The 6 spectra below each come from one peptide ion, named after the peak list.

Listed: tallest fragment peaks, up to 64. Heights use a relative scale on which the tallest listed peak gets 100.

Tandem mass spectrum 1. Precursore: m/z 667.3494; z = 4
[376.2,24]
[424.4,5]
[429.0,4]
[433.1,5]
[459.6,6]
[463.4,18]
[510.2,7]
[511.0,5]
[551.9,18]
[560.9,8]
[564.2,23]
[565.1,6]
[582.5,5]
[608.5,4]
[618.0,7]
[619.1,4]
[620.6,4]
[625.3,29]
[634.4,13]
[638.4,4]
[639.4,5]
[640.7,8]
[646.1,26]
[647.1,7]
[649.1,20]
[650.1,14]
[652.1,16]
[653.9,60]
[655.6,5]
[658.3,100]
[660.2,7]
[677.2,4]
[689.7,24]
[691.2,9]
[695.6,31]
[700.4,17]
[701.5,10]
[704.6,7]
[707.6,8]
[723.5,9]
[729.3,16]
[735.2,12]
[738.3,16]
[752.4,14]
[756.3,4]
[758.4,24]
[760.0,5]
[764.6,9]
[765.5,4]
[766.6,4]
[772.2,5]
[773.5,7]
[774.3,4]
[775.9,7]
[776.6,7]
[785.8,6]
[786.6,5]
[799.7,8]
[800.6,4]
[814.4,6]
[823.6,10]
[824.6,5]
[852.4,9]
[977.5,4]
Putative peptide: [+229.1629]-AVATEC[+57.0215]GTTFFNVSSSTLTSK[+229.1629]
Certainty: probable, 90%
Calculated mass: 2665.3675 Da
Precursor error: +0.4 ppm
Precursor neutral mass: 2665.368 Da
Peak identities:
y1: 376.2
y2: 463.4
y3: 564.2
y3 13C: 565.1
b10++: 634.4
y11++: 700.4

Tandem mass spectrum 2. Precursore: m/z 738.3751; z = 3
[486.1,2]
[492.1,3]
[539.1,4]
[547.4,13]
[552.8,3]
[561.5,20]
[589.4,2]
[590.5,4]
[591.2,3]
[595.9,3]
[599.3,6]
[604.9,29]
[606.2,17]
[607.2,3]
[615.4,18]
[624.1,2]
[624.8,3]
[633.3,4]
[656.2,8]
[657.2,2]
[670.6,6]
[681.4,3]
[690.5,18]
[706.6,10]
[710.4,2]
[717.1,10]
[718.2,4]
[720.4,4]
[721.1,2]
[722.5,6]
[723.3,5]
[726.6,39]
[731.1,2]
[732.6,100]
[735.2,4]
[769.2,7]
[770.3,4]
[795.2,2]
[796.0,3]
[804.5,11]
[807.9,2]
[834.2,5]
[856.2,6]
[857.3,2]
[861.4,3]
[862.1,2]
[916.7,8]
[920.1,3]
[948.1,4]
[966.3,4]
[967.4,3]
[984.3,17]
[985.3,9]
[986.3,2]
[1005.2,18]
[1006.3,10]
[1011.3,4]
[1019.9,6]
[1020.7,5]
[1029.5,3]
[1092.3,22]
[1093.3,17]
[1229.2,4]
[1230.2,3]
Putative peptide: [+229.1629]-QQIGLSQHSGNVENSTER
Certainty: secure, 99%
Calculated mass: 2212.1035 Da
Precursor error: -0.0 ppm
Precursor neutral mass: 2212.103 Da
Peak identities:
b2: 486.1
y4: 492.1
b8++: 561.5
b3: 599.3
b9++: 604.9
y5: 606.2
y5 13C: 607.2
y11++: 615.4
b10++: 633.3
b4: 656.2
b4 13C: 657.2
b11++: 690.5
y6-H2O: 717.1
precursor-H2O+++: 732.6
y6: 735.2
b5: 769.2
b5 13C: 770.3
b13++: 804.5
y7: 834.2
b6: 856.2
b6 13C: 857.3
b14++: 861.4
y8: 948.1
b7-H2O: 966.3
b7: 984.3
b7 13C: 985.3
y9: 1005.2
y9 13C: 1006.3
b17++: 1019.9
y10: 1092.3
y10 13C: 1093.3

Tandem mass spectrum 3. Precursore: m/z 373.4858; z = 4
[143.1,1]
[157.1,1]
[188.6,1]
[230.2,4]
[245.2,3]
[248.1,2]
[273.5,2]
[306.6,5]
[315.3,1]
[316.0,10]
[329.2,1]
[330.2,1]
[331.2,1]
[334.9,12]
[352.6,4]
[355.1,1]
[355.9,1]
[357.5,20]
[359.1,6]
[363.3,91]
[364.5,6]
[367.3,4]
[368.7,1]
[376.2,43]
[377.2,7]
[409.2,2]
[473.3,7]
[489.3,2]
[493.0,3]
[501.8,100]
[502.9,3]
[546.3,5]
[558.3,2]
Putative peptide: [+229.1629]-LSHHLQGLK[+229.1629]
Certainty: secure, 98%
Calculated mass: 1489.9135 Da
Precursor error: +0.4 ppm
Precursor neutral mass: 1489.914 Da
Peak identities:
y2++: 245.2
b6+++: 316.0
b7+++: 334.9
b4++: 352.6
y1-NH3: 359.1
y1: 376.2
y1 13C: 377.2
b5++: 409.2
b6++: 473.3
y2: 489.3
b7++: 501.8
y3: 546.3

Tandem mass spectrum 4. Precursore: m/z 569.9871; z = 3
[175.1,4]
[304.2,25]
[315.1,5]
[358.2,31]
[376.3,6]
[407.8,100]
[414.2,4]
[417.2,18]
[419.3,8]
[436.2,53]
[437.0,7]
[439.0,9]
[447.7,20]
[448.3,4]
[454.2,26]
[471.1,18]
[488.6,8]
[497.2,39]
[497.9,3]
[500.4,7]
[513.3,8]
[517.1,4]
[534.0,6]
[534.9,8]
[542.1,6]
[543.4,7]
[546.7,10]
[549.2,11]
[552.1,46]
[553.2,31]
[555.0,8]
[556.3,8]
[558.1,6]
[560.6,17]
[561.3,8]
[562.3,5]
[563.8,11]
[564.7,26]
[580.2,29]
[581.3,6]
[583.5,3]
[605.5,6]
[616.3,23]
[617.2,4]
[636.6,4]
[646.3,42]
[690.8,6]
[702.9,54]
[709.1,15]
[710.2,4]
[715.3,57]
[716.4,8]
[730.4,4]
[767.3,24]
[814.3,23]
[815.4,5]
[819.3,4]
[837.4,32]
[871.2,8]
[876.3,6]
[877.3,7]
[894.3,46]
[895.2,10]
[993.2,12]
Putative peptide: [+229.1629]-SSLVVVGQEYLER
Certainty: secure, 99%
Calculated mass: 1706.9406 Da
Precursor error: -0.7 ppm
Precursor neutral mass: 1706.939 Da
Peak identities:
y1: 175.1
y2: 304.2
b5++: 358.2
a2: 376.3
b6++: 407.8
y3: 417.2
y6++: 419.3
b7++: 436.2
y7++: 447.7
y8-NH3++ or y8-H2O++: 488.6
y8++: 497.2
b8++: 500.4
b3: 517.1
y9++: 546.7
b9++: 564.7
y4: 580.2
y4 13C: 581.3
b4: 616.3
b4 13C: 617.2
b10++: 646.3
b11++: 702.9
y5: 709.1
y5 13C: 710.2
b5: 715.3
b5 13C: 716.4
b12++: 767.3
b6: 814.3
b6 13C: 815.4
y6: 837.4
y7: 894.3
y7 13C: 895.2
y8: 993.2

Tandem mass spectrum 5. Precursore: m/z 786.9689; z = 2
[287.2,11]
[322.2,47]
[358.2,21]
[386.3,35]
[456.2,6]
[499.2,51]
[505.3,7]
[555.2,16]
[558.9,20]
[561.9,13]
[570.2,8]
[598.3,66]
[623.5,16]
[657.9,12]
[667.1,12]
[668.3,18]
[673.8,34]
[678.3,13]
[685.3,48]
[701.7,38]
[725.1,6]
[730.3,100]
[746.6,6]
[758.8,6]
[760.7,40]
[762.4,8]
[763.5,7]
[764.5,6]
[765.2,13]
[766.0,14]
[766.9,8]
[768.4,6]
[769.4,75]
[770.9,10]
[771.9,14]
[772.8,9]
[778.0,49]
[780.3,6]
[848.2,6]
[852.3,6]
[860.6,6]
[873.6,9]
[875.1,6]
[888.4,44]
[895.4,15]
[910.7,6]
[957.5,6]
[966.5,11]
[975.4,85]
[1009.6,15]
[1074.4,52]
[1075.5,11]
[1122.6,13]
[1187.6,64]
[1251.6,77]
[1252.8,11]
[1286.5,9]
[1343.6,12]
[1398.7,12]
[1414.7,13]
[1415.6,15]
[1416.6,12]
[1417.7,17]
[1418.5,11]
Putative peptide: [+229.1629]-GVLVSPINLEFR
Certainty: secure, 99%
Calculated mass: 1571.9238 Da
Precursor error: -0.4 ppm
Precursor neutral mass: 1571.923 Da
Peak identities:
b1: 287.2
y2: 322.2
a2: 358.2
b2: 386.3
b3: 499.2
b4: 598.3
b5-NH3: 668.3
y5: 678.3
b5: 685.3
precursor-H2O++: 778.0
y7: 888.4
b7: 895.4
y8-H2O: 957.5
y8: 975.4
b8: 1009.6
y9: 1074.4
y9 13C: 1075.5
b9: 1122.6
y10: 1187.6
b10: 1251.6
b10 13C: 1252.8
y11: 1286.5
b11: 1398.7

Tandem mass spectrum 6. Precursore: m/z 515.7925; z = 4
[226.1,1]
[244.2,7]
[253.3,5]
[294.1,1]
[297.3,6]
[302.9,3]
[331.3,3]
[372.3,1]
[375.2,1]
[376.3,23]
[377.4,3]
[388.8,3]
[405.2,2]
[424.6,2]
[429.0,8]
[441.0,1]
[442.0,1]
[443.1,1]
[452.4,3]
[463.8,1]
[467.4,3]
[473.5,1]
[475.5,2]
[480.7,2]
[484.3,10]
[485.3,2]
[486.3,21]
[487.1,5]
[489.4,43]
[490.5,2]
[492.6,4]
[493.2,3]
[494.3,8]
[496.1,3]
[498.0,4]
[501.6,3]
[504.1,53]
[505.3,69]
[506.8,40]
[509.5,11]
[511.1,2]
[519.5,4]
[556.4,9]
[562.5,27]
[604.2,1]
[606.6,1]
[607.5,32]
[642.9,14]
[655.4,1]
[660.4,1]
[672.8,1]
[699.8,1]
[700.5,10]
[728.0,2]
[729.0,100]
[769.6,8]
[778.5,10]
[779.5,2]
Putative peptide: [+229.1629]-EK[+229.1629]DDAPVADGVEK[+229.1629]
Certainty: secure, 99%
Calculated mass: 2059.1406 Da
Precursor error: +0.1 ppm
Precursor neutral mass: 2059.141 Da
Peak identities:
y2++: 253.3
y3++: 302.9
y1: 376.3
y1 13C: 377.4
y5++: 388.8
y6++: 424.6
y2: 505.3
b5++: 509.5
b7++: 607.5
b8++: 642.9
b9++: 700.5
b10++: 729.0
b11-H2O++: 769.6
b11++: 778.5

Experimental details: Species of origin: Mus musculus. The study asks how loss of sacsin, the protein mutated in the inherited cerebellar ataxia ARSACS, causes cellular deficits. Sacsin knockout and wild type human SH-SY5Y cells and mouse primary cortical neurons were profiled by proteome, phosphoproteome, kinome and surfaceome analyses. The single run here is a TMT-multiplexed primary neuron proteome search result that combines both genotypes. The peptides come from proteins digested with trypsin. Fragmentation: CID. Expect fragment mass errors of up to 0.5 m/z.